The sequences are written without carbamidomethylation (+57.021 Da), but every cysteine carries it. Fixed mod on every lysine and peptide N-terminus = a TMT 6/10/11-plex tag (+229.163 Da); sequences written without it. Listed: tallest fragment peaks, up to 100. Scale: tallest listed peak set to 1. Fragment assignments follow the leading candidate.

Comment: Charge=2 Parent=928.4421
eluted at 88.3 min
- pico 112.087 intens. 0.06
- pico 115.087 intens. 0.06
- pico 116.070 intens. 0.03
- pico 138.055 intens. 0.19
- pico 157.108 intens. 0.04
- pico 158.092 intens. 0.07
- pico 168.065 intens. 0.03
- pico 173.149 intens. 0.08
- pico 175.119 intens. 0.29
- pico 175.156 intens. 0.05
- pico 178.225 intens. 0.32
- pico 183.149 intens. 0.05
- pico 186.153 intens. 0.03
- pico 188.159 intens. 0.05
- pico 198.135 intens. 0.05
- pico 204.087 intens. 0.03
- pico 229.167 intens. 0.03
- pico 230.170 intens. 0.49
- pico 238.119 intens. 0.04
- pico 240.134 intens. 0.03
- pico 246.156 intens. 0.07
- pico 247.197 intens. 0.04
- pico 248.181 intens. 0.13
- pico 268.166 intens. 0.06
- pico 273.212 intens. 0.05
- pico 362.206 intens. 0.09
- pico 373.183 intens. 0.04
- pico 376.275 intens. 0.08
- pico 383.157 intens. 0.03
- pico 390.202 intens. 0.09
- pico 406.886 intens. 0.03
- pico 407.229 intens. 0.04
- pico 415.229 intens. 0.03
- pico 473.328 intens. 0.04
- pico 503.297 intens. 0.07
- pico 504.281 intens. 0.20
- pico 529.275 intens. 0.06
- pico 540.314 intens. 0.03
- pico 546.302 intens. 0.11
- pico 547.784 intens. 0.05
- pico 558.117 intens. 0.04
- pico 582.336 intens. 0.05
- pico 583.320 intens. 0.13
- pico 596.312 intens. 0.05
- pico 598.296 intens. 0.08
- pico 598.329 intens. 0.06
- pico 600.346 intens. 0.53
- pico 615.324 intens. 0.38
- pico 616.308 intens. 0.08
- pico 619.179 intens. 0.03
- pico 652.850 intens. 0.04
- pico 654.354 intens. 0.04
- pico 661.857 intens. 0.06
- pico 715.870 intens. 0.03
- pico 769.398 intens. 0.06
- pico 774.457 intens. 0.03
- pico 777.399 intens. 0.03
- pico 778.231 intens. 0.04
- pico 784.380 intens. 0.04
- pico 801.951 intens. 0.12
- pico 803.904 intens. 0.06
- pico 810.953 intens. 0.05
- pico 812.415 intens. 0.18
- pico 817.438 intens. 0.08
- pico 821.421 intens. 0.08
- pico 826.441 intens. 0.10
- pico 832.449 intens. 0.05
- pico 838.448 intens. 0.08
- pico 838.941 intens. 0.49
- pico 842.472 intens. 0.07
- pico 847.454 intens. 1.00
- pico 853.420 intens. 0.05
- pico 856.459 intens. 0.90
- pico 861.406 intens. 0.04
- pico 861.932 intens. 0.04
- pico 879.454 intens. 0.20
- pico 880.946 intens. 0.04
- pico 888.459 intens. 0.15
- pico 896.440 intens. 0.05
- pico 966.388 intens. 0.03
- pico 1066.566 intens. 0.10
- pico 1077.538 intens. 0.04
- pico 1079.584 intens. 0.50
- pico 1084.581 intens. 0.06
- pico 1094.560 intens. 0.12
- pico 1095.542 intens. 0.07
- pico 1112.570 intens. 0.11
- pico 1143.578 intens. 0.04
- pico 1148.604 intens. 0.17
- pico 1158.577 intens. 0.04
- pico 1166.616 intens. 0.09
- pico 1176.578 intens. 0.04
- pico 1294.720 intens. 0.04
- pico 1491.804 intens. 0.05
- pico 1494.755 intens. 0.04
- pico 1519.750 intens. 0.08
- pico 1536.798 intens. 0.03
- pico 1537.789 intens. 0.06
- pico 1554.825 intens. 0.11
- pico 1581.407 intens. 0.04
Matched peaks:
imm. R-NH3 112.087
y1-H2O 157.108
y1-NH3 158.092
y1 175.119
cleaved tag 230.170
y2 246.156
internal-PLG 268.166
a1 362.206
y4-NH3 373.183
b1 390.202
y5 503.297
b2-NH3 529.275
b2 546.302
y6-H2O 582.336
y6-NH3 583.320
y6 600.346
b3-H3PO4 615.324
b5-H3PO4 769.398
y8 842.472
precursor-H3PO4²⁺ 879.454
precursor-CH4SO²⁺ 896.440
y11-CH4SO 1079.584
y11 1143.578
Suggested sequence: CRS(ph)PGM(ox)LEPLGSAR (very strong)
Theoretical neutral mass: 1854.8684 Da
Precursor error: +0.6 ppm
Explained intensity: 33%
Protein match: Serine/arginine repetitive matrix protein 2 (Srrm2, Q8BTI8)
Species: Mus musculus
Measured neutral mass: 1854.870 Da
Residues whose order the peaks leave open: P4-M6, L7-E8, L10-S12

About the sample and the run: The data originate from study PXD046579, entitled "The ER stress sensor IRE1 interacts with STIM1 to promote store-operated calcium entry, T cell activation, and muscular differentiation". Derived from Mus musculus. Sample conditions: strain: mouse embryonic fibroblasts; material: cells; medium: 25 mM glucose medium; extract: Fe-NTA phosphopeptide enrichment; mixed genotypes: IRE1 knockout and IRE1 knockout with IRE1-HA re-expression. Protein digestion was performed with trypsin. Mass spectrometer: Orbitrap Fusion Lumos. Fragmentation method: HCD.